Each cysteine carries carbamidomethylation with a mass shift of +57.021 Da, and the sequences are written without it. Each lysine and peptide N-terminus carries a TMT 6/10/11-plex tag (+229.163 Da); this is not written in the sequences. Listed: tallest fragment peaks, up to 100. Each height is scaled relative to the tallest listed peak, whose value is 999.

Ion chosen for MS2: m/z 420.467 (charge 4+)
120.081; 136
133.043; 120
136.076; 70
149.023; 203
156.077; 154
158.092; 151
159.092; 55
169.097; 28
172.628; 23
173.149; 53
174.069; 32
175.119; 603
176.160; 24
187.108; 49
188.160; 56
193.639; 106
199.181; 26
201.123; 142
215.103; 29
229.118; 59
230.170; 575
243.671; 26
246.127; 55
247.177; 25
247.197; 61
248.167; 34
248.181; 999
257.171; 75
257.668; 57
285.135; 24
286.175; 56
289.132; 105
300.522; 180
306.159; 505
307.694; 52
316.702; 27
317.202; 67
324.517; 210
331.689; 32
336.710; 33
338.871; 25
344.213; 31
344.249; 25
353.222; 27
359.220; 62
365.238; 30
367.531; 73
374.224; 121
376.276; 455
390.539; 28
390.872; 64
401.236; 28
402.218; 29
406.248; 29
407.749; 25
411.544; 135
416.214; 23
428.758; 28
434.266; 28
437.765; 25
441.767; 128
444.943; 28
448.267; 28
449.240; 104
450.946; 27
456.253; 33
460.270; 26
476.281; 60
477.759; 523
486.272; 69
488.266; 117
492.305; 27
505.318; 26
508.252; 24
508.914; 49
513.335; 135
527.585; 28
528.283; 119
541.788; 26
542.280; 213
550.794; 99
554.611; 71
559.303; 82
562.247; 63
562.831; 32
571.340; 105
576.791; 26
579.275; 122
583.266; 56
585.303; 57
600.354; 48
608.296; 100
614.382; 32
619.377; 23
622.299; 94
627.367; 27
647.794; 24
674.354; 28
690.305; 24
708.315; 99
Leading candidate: RQWRDECLMR
Posterior probability: 98%
PTMs: only the fixed ones
Calculated monoisotopic mass: 1677.8395 Da
Explained intensity: 43%
Protein: Lambda-crystallin homolog (CRYL1, Q9Y2S2)
Location: 299-308
Protein's organism: Homo sapiens
Precursor neutral mass: 1677.839 Da
Residues the ladder does not order: W3-R4, C7-L8
Annotation:
133.043: Imm-C(cam)
158.092: y1-17
159.092: Imm-W
175.119: y1
193.639: b1^2+
230.170: whole tag
257.668: b2^2+
286.175: b4^3+
289.132: y2-17
306.159: y2
324.517: b5^3+
367.531: b6^3+
401.236: y3-18
402.218: y3-17
416.214: parent-17^4+
428.758: b4^2+
477.759: b5-17^2+
486.272: b5^2+
541.788: b6-18^2+
542.280: b6-17^2+
550.794: b6^2+
562.247: y4-17
579.275: y4
583.266: y8^2+
622.299: b7-17^2+
690.305: y5-18
708.315: y5

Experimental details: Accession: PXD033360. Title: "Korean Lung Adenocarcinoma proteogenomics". Taxon: Homo sapiens. Sample details: material: lung tissue; clinical group: never-smoker lung adenocarcinoma without EGFR or ALK alteration; extract: tryptic peptides, high-pH reversed-phase fraction, global proteome; fraction: 10. Enzymatic digestion was performed using trypsin. Instrument and fragmentation method: Q Exactive, HCD.